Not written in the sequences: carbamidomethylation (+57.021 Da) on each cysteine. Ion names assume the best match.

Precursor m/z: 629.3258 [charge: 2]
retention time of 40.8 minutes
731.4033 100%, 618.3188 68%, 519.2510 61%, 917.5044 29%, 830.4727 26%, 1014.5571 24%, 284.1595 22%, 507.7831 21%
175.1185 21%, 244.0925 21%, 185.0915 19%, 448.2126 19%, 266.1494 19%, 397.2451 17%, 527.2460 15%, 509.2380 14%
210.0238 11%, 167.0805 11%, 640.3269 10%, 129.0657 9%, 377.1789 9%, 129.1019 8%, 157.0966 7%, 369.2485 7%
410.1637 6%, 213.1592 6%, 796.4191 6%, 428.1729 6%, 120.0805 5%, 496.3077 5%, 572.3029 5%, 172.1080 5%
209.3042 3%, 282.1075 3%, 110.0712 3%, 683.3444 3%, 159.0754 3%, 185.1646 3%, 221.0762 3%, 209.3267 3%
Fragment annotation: b(2) = 129.0657; internal PS-CO = 157.0966; internal AS = 159.0754; internal PS-H2O = 167.0805; y(1) = 175.1185; internal PS = 185.0915; internal VL-CO = 185.1646; internal VL = 213.1592; b(3) = 244.0925; internal PSV-H2O = 266.1494; internal PSV = 284.1595; y(3) = 377.1789; internal PSVL = 397.2451; b(5)-H2O = 410.1637; b(5) = 428.1729; y(4) = 448.2126; y(10)++ = 507.7831; b(6)-H2O = 509.2380; y(5) = 519.2510; b(6) = 527.2460; y(6) = 618.3188; b(7) = 640.3269; y(7) = 731.4033; y(8) = 830.4727; y(9) = 917.5044; y(10) = 1014.5571
Shortlist:
#1 AGDPSVLVAASDR [almost certain]
Mods: none | Theoretical neutral mass: 1256.6361 Da | Cleavages seen: 10 of 12 | Source protein: UDP-glucose 4-epimerase (RAM_12280, A0A9R0U7S7)

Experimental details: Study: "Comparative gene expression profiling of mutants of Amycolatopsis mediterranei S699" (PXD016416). The material is from Amycolatopsis mediterranei S699. Experimental condition: material: cells. Enzyme used for proteolysis: trypsin. Acquisition was done on Q Exactive.